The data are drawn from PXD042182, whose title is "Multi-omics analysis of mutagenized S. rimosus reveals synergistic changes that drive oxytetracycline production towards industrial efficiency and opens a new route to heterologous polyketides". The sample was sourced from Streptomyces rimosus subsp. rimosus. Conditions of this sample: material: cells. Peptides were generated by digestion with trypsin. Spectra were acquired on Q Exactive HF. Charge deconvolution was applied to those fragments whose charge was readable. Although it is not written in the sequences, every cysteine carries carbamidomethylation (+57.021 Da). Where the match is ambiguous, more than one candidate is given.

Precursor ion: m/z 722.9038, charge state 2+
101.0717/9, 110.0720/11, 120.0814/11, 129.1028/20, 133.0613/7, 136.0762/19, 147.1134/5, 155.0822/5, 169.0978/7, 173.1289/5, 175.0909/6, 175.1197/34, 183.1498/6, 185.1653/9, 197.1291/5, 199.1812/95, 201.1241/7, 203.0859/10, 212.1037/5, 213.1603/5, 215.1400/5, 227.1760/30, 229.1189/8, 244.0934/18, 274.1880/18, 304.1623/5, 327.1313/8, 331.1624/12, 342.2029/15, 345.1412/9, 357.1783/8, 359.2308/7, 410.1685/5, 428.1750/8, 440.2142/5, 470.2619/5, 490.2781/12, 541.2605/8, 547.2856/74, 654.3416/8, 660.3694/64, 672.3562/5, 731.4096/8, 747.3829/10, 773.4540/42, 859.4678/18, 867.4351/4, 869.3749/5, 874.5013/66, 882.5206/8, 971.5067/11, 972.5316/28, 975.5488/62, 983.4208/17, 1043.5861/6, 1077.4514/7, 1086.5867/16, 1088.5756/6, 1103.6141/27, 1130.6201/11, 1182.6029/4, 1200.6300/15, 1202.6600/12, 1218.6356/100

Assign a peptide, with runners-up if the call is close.
LIDQTTLLGSVER
Estimated probability: 0.99
Competing matches: none in contention

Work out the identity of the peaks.
101.0717 [imm Q] | 175.1197 [y1] | 197.1291 [internal-TL-18] | 199.1812 [a2] | 201.1241 [internal-ID-28] | 215.1400 [internal-TL] | 227.1760 [b2] | 229.1189 [internal-ID] | 244.0934 [internal-DQ] | 304.1623 [y2] | 327.1313 [internal-DQT-18] | 331.1624 [internal-QTT] | 342.2029 [b3] | 345.1412 [internal-DQT] | 357.1783 [internal-IDQ] | 470.2619 [b4] | 547.2856 [y5] | 654.3416 [b6-18] | 660.3694 [y6] | 672.3562 [b6] | 773.4540 [y7] | 874.5013 [y8] | 975.5488 [y9] | 1086.5867 [y10-17] | 1103.6141 [y10] | 1200.6300 [y11-18] | 1218.6356 [y11]

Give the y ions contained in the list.
y1, y2, y5, y6, y7, y8, y9, y10 and y11.

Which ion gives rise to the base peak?
At m/z 1218.6356: y11, corresponding to the last 11 residues (DQTTLLGSVER), charge 1+.